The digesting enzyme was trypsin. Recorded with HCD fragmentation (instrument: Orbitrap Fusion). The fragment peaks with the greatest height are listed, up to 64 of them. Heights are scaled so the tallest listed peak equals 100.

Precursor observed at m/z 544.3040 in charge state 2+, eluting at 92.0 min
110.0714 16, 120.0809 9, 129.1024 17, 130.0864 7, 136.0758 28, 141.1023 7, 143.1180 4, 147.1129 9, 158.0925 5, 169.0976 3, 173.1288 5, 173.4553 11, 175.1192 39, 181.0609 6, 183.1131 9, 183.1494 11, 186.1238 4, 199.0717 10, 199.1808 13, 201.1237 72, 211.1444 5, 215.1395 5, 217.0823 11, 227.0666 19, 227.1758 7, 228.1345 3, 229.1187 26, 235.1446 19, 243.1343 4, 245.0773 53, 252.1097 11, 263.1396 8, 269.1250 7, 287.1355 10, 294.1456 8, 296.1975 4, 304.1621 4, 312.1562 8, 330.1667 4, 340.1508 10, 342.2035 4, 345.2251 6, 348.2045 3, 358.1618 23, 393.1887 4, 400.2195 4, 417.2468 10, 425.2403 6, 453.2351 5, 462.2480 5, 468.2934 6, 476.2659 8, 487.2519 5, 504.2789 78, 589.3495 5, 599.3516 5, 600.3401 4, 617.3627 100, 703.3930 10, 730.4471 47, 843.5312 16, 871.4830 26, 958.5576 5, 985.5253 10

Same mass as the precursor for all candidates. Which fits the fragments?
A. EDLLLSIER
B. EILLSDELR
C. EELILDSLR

A, namely EDLLLSIER. Tally of matched b and y ions: 10 for A, 4 for B and 2 for C.

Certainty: very strong, 99%
Peak labels: y(1) (175.1192); y(2) (304.1621); y(3) (417.2468); y(4) (504.2789); y(5) (617.3627); y(6) (730.4471); y(7) (843.5312); y(8) (958.5576); b(2) (245.0773); b(3) (358.1618); y(1)-NH3 (158.0925); y(2)-NH3 (287.1355); y(3)-NH3 (400.2195); y(4)-NH3 (487.2519); y(5)-H2O (599.3516); y(5)-NH3 (600.3401); b(2)-H2O (227.0666); b(3)-H2O (340.1508); b(4)-H2O (453.2351); a(2) (217.0823); a(3) (330.1667); internal LS-CO (173.1288); internal LS-H2O (183.1131); internal LL-CO (199.1808); internal LS (201.1237); internal IE-CO (215.1395); internal LL (227.1758); internal DL (229.1187); internal IE (243.1343); internal DLL (342.2035)